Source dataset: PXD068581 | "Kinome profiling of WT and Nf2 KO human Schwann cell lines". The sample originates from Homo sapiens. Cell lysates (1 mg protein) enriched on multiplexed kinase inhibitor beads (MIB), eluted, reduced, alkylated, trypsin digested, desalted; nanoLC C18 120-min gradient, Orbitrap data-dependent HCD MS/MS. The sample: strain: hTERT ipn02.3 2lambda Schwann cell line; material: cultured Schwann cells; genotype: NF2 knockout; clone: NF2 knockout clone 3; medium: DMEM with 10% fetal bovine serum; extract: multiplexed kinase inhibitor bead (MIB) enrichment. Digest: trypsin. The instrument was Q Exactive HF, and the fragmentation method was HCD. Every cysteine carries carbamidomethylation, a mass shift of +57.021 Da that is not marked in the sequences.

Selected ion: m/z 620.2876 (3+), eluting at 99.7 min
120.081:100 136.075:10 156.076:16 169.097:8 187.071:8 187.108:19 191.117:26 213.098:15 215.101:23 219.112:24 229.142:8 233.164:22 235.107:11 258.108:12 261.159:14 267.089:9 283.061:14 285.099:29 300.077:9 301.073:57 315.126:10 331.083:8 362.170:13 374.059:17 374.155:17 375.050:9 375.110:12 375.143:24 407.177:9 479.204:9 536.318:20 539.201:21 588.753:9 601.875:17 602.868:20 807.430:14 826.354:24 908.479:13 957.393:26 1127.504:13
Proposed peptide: VDFLGEAGIMGQFSHHN [90%]
Mods: none | Monoisotopic mass: 1857.8468 Da | Mass error: -3.1 ppm | Explained intensity: 35% | Protein: Ephrin type-A receptor 2 (EPHA2, P29317) | Position in protein: 658-674 | Protein's organism: Homo sapiens | Observed mass: 1857.841 Da | Specificity: one end was not made by the enzyme | Residues the ladder does not order: V1-D2, L4-A7, G8-I9, G11-S14, H15-N17
Assignments: 120.081 imm F | 187.108 a2 | 215.101 b2 | 258.108 internal GEA | 315.126 internal GEAG | 362.170 b3 | 407.177 y3 | 479.204 y8^2 | 826.354 y7 | 957.393 y8 | 1127.504 y10